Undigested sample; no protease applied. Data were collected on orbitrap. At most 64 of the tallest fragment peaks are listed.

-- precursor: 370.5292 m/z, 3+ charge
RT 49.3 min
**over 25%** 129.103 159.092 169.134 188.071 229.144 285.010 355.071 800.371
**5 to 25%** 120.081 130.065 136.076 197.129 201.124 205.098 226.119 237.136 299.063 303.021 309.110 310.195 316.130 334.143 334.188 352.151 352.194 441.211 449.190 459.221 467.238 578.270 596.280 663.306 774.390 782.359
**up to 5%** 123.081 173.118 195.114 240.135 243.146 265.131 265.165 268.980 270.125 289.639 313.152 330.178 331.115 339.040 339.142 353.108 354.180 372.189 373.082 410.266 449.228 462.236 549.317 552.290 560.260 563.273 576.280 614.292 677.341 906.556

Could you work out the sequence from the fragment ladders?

With a charge of 3+, the precursor at m/z 370.5292 amounts to 1108.566 Da as a neutral molecule.

The y-ion series, read from the C-terminus, with a start of 19.018 (water plus a proton):
y1 205.098: +186.080 = W
y2 334.143: +129.045 = E
y3 462.236: +128.093 = K
y4 576.280: +114.044 = N
y5 663.306: +87.026 = S
y6 800.371: +137.065 = H
MH+ minus the last y ion: 309.20 = an unresolved gap

So far the sequence reads <gap 309.20>HSNKEW, with masses in place of the unread parts.

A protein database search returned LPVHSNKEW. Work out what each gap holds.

309.20 Da is LPV, whose residues add up to 309.205.
The whole peptide comes to 1108.567 Da, against 1108.566 measured.

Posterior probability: 99%
Fragment assignments:
  159.092 imm W
  205.098 y1
  316.130 y2-18
  330.178 internal SNK
  334.143 y2
  334.188 internal PVH
  339.142 internal HSN
  354.180 internal NKE-18
  372.189 internal NKE
  459.221 internal SNKE
  462.236 y3
  467.238 internal HSNK
  576.280 y4
  663.306 y5
  782.359 y6-18
  800.371 y6